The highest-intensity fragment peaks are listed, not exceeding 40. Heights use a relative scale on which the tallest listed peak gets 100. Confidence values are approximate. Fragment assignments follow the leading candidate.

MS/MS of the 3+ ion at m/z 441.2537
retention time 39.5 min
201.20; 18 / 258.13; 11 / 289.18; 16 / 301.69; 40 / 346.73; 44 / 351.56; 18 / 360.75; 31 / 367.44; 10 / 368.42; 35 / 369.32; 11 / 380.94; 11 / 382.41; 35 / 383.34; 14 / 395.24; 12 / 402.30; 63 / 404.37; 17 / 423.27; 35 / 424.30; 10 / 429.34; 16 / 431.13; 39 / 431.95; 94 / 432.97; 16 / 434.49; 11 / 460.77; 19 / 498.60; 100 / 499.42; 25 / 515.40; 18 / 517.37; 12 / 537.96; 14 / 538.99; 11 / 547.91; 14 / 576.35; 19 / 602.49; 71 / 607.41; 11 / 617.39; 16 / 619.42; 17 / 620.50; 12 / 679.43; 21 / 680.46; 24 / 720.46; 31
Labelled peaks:
289.18	y2+
402.30	y3+
515.40	y4+
602.49	y5+
301.69	y5++
547.91	y9++
607.41	b5+
720.46	b6+
360.75	b6++
404.37	b7++
460.77	b8++
517.37	b9++
395.24	b7-H2O++
Peptide call: VKYDTISLINR
Probability: 99%
Elemental formula: C59H100N16O18; Calculated mass: 1320.7402 Da; Error: -0.7 ppm; Precursor neutral mass: 1320.739 Da

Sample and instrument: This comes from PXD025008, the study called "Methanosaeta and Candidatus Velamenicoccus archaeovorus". The sample: run type: fraction series; organism: Methanosaeta and Candidatus Velamenicoccus archaeovorus (enrichment culture); material: cells; medium: methanogenic medium with limonene as carbon source; fraction: gel slice 10. Peptides were generated by digestion with trypsin. The measurements used LTQ Orbitrap Velos as the mass spectrometer and CID for fragmentation. Fragment m/z values are accurate only to about 0.5.